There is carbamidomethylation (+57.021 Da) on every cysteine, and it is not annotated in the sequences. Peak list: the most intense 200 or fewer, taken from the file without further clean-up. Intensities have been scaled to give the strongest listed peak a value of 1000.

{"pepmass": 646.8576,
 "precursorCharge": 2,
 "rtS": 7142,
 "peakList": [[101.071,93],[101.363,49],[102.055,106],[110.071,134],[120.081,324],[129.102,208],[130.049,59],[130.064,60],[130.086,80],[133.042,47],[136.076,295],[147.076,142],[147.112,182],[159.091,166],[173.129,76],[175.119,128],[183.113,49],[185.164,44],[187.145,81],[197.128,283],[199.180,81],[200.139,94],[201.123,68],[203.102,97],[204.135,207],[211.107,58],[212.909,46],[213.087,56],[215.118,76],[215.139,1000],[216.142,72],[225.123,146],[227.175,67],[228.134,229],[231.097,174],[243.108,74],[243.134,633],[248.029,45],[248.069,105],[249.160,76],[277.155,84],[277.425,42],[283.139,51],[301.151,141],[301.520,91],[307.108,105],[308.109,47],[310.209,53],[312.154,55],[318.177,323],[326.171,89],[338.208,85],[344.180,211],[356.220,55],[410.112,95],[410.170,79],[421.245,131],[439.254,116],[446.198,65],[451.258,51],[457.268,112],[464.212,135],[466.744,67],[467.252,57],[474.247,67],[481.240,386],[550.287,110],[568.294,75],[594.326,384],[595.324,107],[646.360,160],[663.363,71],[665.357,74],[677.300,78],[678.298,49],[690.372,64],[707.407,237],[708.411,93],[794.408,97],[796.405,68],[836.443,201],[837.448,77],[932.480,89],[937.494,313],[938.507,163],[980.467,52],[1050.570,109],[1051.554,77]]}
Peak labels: 102.055 = a1; 129.102 = y1-18; 130.086 = y1-17; 136.076 = immonium Y; 147.112 = y1; 199.180 = internal LL-28; 203.102 = internal TE-28; 204.135 = y2; 213.087 = internal TE-18; 215.139 = a2; 216.142 = a2 13C; 225.123 = b2-18; 227.175 = internal LL; 231.097 = internal TE; 243.134 = b2; 249.160 = internal LY-28; 277.155 = internal LY; 301.151 = y3-17; 318.177 = y3; 326.171 = internal LTE-18; 338.208 = b3-18; 344.180 = internal LTE; 356.220 = b3; 439.254 = b4-18; 457.268 = b4; 464.212 = y4-17; 481.240 = y4; 568.294 = b5-18; 594.326 = y5; 595.324 = y5 13C; 690.372 = y6-17; 707.407 = y6; 708.411 = y6 13C; 836.443 = y7; 837.448 = y7 13C; 937.494 = y8; 1050.570 = y9
Shortlist:
* ELLTEILYNGK - 0.99
Mods: none
Formula: C59H97N13O19
Calculated monoisotopic mass: 1291.7024 Da
Error: -1.3 ppm
Intensity explained: 60%
Bonds covered: 9 of 10
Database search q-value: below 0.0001
Precursor neutral mass: 1291.701 Da

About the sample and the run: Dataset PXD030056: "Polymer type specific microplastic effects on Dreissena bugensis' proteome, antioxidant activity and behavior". Source organism: Dreissena rostriformis bugensis. Sample details: material: digestive gland. Protease for the digest: trypsin. Data were collected on Q Exactive HF-X.